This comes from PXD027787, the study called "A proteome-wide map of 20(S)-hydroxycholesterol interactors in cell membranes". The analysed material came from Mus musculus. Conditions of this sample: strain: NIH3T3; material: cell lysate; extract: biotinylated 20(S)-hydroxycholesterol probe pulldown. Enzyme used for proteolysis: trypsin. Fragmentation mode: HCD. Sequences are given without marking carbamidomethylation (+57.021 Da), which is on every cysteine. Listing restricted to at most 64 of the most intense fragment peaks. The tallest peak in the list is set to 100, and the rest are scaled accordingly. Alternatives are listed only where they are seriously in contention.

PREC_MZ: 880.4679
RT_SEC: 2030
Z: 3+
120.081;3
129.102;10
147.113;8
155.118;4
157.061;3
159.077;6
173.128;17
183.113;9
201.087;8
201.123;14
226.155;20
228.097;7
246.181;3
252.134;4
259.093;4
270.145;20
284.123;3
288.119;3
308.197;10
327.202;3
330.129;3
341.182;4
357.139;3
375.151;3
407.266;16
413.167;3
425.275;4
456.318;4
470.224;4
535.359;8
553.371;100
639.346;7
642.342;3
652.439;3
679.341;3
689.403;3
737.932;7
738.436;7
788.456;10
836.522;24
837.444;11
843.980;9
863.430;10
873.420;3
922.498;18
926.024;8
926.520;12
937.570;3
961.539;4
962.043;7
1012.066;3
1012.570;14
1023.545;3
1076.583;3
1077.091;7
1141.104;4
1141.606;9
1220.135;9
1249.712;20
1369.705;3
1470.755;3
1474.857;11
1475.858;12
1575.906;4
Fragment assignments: {"y1 +K": 147.113, "y2 +V": 246.181, "y4 +PL": 456.318, "y5 +P": 553.371, "y6 +V": 652.439, "y8 +PS": 836.522, "y9 +T": 937.570, "y12 +PSQ": 1249.712, "y13(2+) +K": 689.403, "y14 +P": 1474.857, "y14(2+)": 737.932, "y15 +T": 1575.906, "y15(2+)": 788.456, "y17(2+) +FQ": 926.024, "y18(2+) +A": 961.539, "y19(2+) +T": 1012.066, "y20(2+) +E": 1076.583, "y21(2+) +E": 1141.104, "y23(2+) +SA": 1220.135, "b2 +LS": 201.123, "y1-H2O": 129.102, "y16-NH3(2+)": 843.980, "b2-H2O": 183.113, "b3-H2O": 270.145, "b4-H2O": 341.182, "b5-H2O": 470.224, "a2": 173.128, "SA internal": 159.077, "AE internal": 201.087, "PK internal": 226.155, "EE internal": 259.093, "SAE internal": 288.119, "PPL internal": 308.197, "TPK internal": 327.202, "AEE internal": 330.129, "SSAE internal": 375.151, "VPPL internal": 407.266, "PKPSQT internal": 639.346, "immonium F": 120.081, "y14(2+) isotope": 738.436, "y17(2+) isotope": 926.520, "y18(2+) isotope": 962.043, "y20(2+) isotope": 1077.091, "y21(2+) isotope": 1141.606, "y14 isotope": 1475.858}
Candidate: LSSAEETAFQTPKPSQTPSVPPLVK (99%)
Modifications: none
Molecular formula: C118H191N29O39
Monoisotopic mass: 2638.3854 Da
Precursor mass error: -1.3 ppm
Share of listed intensity explained: 81%
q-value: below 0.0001
Protein's organism: Mus musculus